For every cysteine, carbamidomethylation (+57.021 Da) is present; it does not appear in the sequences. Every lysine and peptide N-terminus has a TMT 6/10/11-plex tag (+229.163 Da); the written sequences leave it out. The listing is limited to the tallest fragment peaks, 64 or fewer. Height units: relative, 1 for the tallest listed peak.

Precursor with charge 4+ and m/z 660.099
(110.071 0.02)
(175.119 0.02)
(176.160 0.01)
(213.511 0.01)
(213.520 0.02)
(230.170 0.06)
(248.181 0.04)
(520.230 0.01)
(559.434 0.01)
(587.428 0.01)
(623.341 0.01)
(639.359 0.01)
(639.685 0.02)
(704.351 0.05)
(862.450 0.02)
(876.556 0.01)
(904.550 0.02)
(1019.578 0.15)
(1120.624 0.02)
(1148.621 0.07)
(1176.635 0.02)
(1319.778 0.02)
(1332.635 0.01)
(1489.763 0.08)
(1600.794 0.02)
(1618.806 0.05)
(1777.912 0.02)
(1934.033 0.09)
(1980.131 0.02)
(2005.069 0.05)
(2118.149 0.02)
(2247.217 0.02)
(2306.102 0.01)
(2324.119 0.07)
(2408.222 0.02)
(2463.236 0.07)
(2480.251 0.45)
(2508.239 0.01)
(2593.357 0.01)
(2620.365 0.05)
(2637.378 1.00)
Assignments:
2637.378,p
1019.578,b5
1934.033,b11
1489.763,y11
1148.621,b6
230.170,tag ion
704.351,y6
1618.806,y12
2005.069,b12
175.119,y1
1120.624,a6
1600.794,y12-H2O
2118.149,b13
1176.635,y8
904.550,b4
559.434,a1
587.428,b1
876.556,a4
520.230,y4
623.341,b7²⁺
First choice: KTSEDEPSEKDALQCGR - 0.99
Modified residues: only the fixed ones | Formula: C101[13C]12H188N27[15N]3O39S | Intensity explained: 66% | Backbone bonds with an ion: 10 of 16 | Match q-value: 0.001 | Source protein: Fructose-1,6-bisphosphatase isozyme 2 (FBP2, O00757) | Residues: 142-158 | Protein's organism: Homo sapiens | Observed mass: 2636.367 Da | Order not shown by the fragments: T2-E4, S8-E9, K10-D11, Q14-G16

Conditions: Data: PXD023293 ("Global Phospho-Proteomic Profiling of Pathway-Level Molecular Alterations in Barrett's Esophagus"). Origin (species): Homo sapiens. Sample details: material: esophageal biopsy; multiplexed: Barrett's esophagus, paired adjacent normal and non-Barrett's control biopsies. Protein digestion was performed with trypsin. The data come from Q Exactive HF-X. The software merged each recognised isotope cluster into one peak at charge 1.